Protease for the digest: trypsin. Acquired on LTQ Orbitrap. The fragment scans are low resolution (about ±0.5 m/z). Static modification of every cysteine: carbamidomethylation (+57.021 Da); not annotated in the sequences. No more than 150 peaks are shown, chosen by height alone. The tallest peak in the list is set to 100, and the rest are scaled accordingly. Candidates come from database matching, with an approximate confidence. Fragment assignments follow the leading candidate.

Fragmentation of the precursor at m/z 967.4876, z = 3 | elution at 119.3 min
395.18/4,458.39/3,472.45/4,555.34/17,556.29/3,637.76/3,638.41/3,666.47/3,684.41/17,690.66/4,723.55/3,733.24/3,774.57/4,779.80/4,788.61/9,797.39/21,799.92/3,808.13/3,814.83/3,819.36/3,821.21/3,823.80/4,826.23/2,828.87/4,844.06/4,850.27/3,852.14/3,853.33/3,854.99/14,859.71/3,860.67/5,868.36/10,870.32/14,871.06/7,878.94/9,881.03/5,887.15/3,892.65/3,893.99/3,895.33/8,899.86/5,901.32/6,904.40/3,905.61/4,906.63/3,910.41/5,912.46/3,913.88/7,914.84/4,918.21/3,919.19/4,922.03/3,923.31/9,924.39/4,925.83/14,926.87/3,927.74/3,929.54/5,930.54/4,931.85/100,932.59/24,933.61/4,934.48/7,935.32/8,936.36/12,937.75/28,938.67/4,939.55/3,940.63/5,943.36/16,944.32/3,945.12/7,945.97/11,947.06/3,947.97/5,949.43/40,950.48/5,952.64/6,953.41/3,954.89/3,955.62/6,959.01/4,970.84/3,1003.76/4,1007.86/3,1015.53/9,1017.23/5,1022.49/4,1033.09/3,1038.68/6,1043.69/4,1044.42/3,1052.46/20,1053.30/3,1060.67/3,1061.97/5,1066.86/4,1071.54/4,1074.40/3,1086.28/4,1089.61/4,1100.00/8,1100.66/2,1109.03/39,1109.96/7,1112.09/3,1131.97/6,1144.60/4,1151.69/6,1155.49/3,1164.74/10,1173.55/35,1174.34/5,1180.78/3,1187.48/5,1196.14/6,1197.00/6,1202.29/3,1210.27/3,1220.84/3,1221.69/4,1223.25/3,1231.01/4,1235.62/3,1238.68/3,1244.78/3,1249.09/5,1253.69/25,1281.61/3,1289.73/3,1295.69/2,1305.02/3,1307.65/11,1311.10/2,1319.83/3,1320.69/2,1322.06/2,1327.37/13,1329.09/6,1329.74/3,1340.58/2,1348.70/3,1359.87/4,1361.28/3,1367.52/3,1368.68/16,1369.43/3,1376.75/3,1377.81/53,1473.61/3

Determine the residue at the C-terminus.
Lysine (K).

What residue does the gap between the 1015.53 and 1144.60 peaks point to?
A difference of 129.07 is observed; it matches glutamate (E), residue mass 129.04.

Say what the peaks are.
y3 395.18; y4 555.34; y4 13C 556.29; y5 684.41; b6 723.55; b15-H2O 2+ 788.61; y6 797.39; y7 868.36; b16 2+ 878.94; b17 2+ 943.36; y8 1015.53; b19 2+ 1052.46; b20 2+ 1109.03; y9 1144.60; b21-H2O 2+ 1164.74; b21 2+ 1173.55; b11 1221.69; b22 2+ 1253.69; y10 1307.65; b23 2+ 1327.37; b24-H2O 2+ 1368.68; b24 2+ 1377.81

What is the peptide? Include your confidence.
DQPLIRPINSSASTLYEFALECFTK, 99%